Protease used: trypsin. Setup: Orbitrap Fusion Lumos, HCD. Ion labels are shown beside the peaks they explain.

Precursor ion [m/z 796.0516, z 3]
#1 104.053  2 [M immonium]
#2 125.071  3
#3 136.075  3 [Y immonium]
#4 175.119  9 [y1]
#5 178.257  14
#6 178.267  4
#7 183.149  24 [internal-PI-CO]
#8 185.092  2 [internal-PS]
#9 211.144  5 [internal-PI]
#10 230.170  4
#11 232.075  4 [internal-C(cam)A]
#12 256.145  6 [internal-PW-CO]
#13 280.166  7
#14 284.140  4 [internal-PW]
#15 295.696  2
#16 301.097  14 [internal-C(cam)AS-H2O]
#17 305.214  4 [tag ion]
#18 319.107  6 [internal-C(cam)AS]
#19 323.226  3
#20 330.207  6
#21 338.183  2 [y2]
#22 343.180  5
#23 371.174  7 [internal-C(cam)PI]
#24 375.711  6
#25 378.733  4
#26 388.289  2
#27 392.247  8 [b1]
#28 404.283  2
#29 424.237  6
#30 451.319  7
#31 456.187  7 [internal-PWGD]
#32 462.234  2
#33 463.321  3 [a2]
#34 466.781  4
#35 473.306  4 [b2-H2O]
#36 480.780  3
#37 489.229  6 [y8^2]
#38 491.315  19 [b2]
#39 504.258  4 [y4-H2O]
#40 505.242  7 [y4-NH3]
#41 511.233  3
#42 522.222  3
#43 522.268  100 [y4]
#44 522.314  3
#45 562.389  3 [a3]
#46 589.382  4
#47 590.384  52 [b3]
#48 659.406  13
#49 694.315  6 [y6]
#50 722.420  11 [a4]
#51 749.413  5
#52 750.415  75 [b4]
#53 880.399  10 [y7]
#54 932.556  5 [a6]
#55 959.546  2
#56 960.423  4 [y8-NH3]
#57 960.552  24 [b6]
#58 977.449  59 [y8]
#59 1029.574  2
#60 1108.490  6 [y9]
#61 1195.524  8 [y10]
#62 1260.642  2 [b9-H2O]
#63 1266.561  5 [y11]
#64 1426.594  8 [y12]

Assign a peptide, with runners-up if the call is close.
1. (tmtpro)-SVVC(cam)PIC(cam)ASMPWGDPSYR 99%

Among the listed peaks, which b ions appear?
b1, b2, b3, b4 and b6.

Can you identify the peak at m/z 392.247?
m/z 392.247, ion b1, the first residue (S), charge 1+.